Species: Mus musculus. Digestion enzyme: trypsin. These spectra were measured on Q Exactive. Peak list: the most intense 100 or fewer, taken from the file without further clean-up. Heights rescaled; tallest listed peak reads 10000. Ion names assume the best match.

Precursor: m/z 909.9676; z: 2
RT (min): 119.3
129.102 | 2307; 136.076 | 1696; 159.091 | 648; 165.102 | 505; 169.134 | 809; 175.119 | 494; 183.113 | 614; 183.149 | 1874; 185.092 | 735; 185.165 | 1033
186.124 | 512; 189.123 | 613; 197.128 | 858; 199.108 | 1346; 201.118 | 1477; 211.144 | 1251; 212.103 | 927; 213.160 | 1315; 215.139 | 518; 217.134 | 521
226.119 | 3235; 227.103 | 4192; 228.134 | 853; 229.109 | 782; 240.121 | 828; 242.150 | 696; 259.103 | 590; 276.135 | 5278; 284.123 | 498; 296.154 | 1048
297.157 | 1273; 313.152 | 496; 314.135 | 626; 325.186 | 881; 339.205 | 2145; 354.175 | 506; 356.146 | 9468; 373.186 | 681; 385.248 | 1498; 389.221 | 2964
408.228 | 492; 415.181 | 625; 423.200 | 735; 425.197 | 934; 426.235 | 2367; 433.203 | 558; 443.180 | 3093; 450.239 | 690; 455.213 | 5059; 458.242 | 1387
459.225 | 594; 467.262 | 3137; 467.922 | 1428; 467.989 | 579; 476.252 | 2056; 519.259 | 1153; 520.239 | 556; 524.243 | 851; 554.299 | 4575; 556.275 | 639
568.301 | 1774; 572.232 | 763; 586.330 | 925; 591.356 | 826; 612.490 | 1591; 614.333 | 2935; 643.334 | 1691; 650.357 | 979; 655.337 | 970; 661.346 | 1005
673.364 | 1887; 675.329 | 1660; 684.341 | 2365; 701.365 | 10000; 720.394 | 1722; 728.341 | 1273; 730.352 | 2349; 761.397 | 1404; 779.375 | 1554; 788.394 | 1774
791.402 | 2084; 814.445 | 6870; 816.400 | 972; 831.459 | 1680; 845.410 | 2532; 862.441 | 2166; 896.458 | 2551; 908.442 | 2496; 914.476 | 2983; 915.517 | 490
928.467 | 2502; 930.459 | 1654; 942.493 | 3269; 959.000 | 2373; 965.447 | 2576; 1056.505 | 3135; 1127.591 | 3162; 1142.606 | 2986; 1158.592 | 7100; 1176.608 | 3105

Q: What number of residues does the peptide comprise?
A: 16 residues long.

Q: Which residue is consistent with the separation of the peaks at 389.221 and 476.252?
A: The match is serine (S): gap 87.031, residue mass 87.032.

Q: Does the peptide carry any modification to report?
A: No, none.

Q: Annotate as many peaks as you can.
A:
  189.123 y2
  259.103 b2-NH3
  276.135 b2
  313.152 internal-SPQ
  314.135 internal-SPE
  339.205 internal-PQL
  356.146 internal-PEE
  389.221 b3
  426.235 internal-QISP
  443.180 internal-SPEE
  455.213 internal-PEEV
  458.242 b4-H2O
  459.225 b4-NH3
  467.262 internal-PQLQ
  476.252 b4
  556.275 b5-NH3
  568.301 internal-PEEVL
  614.333 internal-PQLQF
  643.334 y6
  673.364 a6
  684.341 b6-NH3
  701.365 b6
  730.352 y7
  814.445 b7
  942.493 b8
  1158.592 b10-H2O
  1176.608 b10

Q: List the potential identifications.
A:
1. FQISPQLQFSPEEVLG [firm]

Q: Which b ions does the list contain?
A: b2, b3, b4, b6, b7, b8 and b10.

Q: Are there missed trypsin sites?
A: None were missed.